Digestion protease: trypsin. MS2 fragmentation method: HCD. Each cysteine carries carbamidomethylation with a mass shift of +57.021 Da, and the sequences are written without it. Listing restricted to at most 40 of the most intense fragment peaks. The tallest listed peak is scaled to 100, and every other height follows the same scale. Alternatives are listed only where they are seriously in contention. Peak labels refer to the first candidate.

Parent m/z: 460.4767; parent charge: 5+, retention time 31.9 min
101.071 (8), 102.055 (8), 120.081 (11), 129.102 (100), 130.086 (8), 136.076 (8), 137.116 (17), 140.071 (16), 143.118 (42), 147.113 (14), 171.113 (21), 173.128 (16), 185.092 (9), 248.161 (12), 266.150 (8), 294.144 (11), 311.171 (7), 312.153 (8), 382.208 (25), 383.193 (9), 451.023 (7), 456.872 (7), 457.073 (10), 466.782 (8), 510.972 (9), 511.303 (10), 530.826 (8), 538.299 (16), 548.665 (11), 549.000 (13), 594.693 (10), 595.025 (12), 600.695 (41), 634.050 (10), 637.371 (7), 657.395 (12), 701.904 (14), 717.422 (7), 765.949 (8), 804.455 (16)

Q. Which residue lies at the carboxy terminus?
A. K = lysine.

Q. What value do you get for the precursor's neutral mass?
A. 2297.347 Da, the result of (m/z minus 1.00728) times 5.

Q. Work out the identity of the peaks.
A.
y1 +K: 147.113
y2 +T: 248.161
y8: 717.422
y9 +S: 804.455
y10(2+) +K: 466.782
y11(2+) +K: 530.826
y14(2+) +NVE: 701.904
y15(2+) +K: 765.949
y15(3+): 510.972
y16(3+) +I: 548.665
y18(3+) +GV: 600.695
y20(3+) +AV: 657.395
y1-H2O: 129.102
y1-NH3: 130.086
b3-H2O: 311.171
b3-NH3: 312.153
b4-H2O: 382.208
b4-NH3: 383.193
b6-H2O: 538.299
b7-H2O: 637.371
a1: 101.071
p-H2O(5+): 456.872
p-NH3(5+): 457.073
internal VA-CO: 143.118
internal VA: 171.113
imm. E: 102.055
y15(3+)+i: 511.303
y16(3+)+i: 549.000

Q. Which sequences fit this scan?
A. QTVAVGVIKNVEKKSGGAGKVTK
How sure: 99%

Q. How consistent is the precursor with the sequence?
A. We calculate m/z 460.4759, so the error is +1.8 ppm.

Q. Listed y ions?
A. y1, y2, y8, y9, y10, y11, y14, y15, y16, y18 and y20.

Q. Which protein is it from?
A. Elongation factor 1-alpha 2 (EEF1A2, Q05639), residues 431 to 453.